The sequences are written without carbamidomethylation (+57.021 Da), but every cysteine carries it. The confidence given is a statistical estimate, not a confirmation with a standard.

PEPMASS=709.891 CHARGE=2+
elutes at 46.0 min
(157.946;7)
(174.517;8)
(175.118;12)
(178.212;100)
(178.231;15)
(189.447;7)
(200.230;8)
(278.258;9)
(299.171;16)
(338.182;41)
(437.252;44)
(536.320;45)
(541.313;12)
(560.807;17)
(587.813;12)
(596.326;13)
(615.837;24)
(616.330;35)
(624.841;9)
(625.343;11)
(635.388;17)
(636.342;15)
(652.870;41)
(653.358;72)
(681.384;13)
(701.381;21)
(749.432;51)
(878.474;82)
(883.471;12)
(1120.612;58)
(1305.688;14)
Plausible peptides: {"IGQK[GG]ENVVVYR": "99%"}
Formula: C62H103N19O19
Calculated monoisotopic mass: 1417.7678 Da
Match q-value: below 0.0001
Protein's organism: Homo sapiens
Measured neutral mass: 1417.767 Da
Order not fixed by the main ion series: none
Assignments:
175.118 → y1
299.171 → b3
338.182 → y2
437.252 → y3
536.320 → y4
541.313 → b4
560.807 → y8^2+
615.837 → y9-H2O^2+
616.330 → y9-NH3^2+
624.841 → y9^2+
625.343 → y9^2+ 13C
635.388 → y5
653.358 → y10^2+
701.381 → p-NH3^2+
749.432 → y6
878.474 → y7
883.471 → b7
1120.612 → y8
1305.688 → y10

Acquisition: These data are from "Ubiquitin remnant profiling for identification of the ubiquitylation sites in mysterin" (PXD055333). The specimen is from Homo sapiens. Sample conditions: strain: HEK293T; material: cells; extract: K-ε-GG ubiquitin remnant peptide enrichment. Enzyme: trypsin. Instrument used: Orbitrap Fusion Lumos. Fragmentation used: HCD.